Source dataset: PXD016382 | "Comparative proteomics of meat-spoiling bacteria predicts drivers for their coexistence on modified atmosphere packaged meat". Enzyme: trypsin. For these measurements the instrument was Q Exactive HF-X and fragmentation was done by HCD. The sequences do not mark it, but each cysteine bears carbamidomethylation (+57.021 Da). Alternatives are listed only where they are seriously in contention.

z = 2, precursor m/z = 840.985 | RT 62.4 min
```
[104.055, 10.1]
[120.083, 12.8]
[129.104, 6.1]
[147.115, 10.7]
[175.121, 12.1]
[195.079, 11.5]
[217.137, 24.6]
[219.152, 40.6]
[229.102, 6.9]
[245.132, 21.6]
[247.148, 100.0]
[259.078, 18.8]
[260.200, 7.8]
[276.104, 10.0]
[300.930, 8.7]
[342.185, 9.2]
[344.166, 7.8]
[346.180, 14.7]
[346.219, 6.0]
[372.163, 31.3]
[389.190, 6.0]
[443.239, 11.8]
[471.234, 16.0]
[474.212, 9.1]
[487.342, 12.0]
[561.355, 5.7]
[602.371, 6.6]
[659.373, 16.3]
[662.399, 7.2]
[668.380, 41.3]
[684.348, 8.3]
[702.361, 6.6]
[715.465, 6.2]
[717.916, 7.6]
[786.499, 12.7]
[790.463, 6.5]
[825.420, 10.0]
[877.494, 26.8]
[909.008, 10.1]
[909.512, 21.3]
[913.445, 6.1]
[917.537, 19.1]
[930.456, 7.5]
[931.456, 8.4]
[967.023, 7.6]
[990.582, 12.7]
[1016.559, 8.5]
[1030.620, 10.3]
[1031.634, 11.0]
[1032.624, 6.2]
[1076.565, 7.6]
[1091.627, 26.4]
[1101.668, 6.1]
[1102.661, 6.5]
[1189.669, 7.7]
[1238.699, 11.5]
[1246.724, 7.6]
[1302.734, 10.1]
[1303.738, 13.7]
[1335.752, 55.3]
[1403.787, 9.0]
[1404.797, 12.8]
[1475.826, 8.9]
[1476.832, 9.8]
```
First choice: VFVPFTLSQTGMIIK - 0.99
Modified residues: none | Theoretical neutral mass: 1679.9321 Da | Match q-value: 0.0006 | Measured neutral mass: 1679.955 Da | Residues whose order the peaks leave open: V1-F2, G11-I13
Assigned peaks: 104.055 = Imm-M | 120.083 = Imm-F | 129.104 = y1-H2O | 147.115 = y1 | 217.137 = internal PF-CO | 219.152 = a2 | 245.132 = internal PF | 247.148 = b2 | 260.200 = y2 | 346.180 = internal PFT | 346.219 = b3 | 561.355 = y5 | 659.373 = y12-H2O++ | 662.399 = y6 | 668.380 = y12++ | 717.916 = y13++ | 790.463 = y7 | 877.494 = y8 | 990.582 = y9 | 1091.627 = y10 | 1238.699 = y11 | 1335.752 = y12